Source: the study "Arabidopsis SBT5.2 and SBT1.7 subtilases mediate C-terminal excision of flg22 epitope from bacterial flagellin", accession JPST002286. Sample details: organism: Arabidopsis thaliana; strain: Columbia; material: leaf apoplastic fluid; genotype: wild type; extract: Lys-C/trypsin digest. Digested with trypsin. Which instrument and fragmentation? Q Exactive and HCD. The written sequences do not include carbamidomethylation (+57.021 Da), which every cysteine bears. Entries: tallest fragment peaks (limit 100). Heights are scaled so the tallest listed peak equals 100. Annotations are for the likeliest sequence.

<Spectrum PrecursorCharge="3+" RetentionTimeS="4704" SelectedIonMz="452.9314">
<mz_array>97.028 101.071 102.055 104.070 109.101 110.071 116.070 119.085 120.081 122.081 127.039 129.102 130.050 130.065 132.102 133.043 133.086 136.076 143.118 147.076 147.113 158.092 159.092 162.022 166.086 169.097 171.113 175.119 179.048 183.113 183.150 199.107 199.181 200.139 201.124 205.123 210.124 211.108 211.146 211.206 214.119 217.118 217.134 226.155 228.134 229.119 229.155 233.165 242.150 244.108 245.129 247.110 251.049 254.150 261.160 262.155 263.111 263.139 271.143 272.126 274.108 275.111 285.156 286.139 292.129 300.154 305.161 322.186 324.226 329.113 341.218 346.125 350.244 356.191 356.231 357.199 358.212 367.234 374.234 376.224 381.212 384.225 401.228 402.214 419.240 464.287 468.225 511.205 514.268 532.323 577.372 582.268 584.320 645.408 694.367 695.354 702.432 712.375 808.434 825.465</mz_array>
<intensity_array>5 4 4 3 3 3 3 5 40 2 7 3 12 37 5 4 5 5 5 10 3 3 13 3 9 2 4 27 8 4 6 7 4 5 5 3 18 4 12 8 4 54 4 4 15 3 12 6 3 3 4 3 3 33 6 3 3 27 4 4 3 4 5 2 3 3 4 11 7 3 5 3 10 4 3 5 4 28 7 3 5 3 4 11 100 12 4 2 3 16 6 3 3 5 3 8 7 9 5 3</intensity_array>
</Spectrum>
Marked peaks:
y(1)	175.119
y(2)	322.186
y(3)	419.240
y(3)²⁺	210.124
y(4)	532.323
y(5)	645.408
y(6)	702.432
b(2)	228.134
b(3)	341.218
b(6)	712.375
b(7)	825.465
y(1)-NH3	158.092
y(2)-NH3	305.161
y(3)-H2O	401.228
y(3)-NH3	402.214
b(2)-NH3	211.108
b(6)-H2O	694.367
b(6)-NH3	695.354
b(7)-NH3	808.434
a(2)	200.139
internal LIP	324.226
internal NLQ	356.191
internal IPF	358.212
imm(Q)	101.071
imm(F)	120.081
imm(W)	159.092
Interpretation: LNLQWGLIPFR
Confidence: firm
Modifications: none
Chemical formula: C66H101N17O14
Calculated mass: 1355.7714 Da
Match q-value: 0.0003
Neutral mass: 1355.772 Da
Residues whose order the peaks leave open: L1-N2, Q4-W5